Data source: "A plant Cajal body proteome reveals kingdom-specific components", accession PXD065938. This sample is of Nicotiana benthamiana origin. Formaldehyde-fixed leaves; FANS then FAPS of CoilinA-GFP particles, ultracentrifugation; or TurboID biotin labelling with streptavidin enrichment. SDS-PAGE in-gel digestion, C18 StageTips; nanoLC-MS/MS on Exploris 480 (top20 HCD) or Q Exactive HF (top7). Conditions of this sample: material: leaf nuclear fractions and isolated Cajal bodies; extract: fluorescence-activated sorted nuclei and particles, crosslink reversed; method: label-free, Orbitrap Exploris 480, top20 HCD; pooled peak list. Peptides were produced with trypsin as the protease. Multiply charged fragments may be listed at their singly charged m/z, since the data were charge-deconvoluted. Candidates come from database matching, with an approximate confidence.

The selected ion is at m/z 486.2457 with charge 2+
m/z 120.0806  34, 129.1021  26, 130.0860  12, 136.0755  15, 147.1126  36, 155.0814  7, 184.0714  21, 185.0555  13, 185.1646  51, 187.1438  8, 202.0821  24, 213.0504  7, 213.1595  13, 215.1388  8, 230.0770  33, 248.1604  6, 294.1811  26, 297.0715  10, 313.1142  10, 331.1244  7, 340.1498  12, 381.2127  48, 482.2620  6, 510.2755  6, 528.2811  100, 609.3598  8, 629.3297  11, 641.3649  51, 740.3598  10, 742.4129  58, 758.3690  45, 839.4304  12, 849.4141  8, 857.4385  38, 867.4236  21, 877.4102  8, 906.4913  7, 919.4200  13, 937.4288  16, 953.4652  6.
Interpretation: NDTIFSFK
Certainty: 99%
Elemental formula: C45H66N10O14 | Intensity explained: 64% | Backbone bonds with an ion: 7 of 7 | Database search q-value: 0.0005 | Precursor neutral mass: 970.477 Da | Order not shown by the fragments: none
Peak identities:
120.08 immonium F
129.10 y1-H2O
130.09 y1-NH3
147.11 y1
187.14 TI-CO internal
202.08 a2
213.05 b2-NH3
215.14 TI internal
230.08 b2
294.18 y2
313.11 b3-H2O
331.12 b3
381.21 y3
510.28 y4-H2O
528.28 y4
641.36 y5
742.41 y6
839.43 y7-H2O
857.44 y7